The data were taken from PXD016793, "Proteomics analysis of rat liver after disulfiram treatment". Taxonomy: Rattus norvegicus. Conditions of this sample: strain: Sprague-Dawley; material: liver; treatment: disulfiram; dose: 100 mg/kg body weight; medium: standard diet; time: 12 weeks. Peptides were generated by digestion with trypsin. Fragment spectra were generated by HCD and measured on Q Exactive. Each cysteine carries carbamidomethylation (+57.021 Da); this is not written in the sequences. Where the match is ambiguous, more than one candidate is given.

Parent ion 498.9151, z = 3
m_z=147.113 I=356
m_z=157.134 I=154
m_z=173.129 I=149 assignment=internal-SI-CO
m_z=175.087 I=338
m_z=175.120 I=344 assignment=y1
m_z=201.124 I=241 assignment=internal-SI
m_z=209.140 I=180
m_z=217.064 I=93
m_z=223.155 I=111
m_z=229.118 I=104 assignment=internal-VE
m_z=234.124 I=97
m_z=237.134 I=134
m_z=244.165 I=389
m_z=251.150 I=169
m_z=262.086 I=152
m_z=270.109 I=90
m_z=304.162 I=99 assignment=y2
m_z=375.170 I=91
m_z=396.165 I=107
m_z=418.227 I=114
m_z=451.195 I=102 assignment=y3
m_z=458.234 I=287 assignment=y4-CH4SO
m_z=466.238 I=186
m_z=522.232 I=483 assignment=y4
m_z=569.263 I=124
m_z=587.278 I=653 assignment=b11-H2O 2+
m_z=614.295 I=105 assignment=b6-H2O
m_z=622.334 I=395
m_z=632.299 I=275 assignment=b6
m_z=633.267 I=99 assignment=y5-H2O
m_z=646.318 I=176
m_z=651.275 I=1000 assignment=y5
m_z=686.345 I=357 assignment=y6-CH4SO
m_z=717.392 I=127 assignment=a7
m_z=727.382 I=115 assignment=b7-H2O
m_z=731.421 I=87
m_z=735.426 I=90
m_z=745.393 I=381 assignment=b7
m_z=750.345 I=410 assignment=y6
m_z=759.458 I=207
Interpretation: VKEGMSIVEAM(ox)ER (0.99)
Formula: C61H107N17O22S2 | Precursor error: +1.1 ppm | Matched intensity: 58% | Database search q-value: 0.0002 | Observed mass: 1493.723 Da